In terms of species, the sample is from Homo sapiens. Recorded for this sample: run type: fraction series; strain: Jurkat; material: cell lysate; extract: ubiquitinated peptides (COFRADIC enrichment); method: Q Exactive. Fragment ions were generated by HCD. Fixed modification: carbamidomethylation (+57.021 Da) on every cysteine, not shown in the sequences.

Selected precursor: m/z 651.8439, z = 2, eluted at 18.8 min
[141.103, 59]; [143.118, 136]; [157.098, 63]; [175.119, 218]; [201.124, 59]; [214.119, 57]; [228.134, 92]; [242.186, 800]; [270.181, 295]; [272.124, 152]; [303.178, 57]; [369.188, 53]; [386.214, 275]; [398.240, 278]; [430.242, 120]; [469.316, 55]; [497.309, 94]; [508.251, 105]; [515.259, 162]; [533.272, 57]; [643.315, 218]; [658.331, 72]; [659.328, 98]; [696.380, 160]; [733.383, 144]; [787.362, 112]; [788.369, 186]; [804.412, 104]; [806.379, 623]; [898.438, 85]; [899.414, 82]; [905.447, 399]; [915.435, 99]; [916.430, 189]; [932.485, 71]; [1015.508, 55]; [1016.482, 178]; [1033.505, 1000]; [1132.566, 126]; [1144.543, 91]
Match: [+42.0106]-KVQVYQEPNR 98%
Modified residues: acetylation on the N-terminus
Chemical formula: C57H91N17O18
Backbone bonds with an ion: 8 of 9
Source protein: Phosphoribosyl pyrophosphate synthase-associated protein 2 (PRPSAP2, O60256)
Taxon: Homo sapiens
Residues the ladder does not order: P8-N9
Ions assigned:
| m/z | ion |
|---|---|
| 1033.505 | y8 |
| 242.186 | a2 |
| 806.379 | y6 |
| 905.447 | y7 |
| 270.181 | b2 |
| 398.240 | b3 |
| 386.214 | y3 |
| 643.315 | y5 |
| 175.119 | y1 |
| 788.369 | y6-18 |
| 1016.482 | y8-17 |
| 515.259 | y4 |
| 143.118 | a1 |
| 1132.566 | y9 |
| 508.251 | y8-18^2+ |
| 497.309 | b4 |
| 228.134 | internal VQ |
| 469.316 | a4 |
| 369.188 | y3-17 |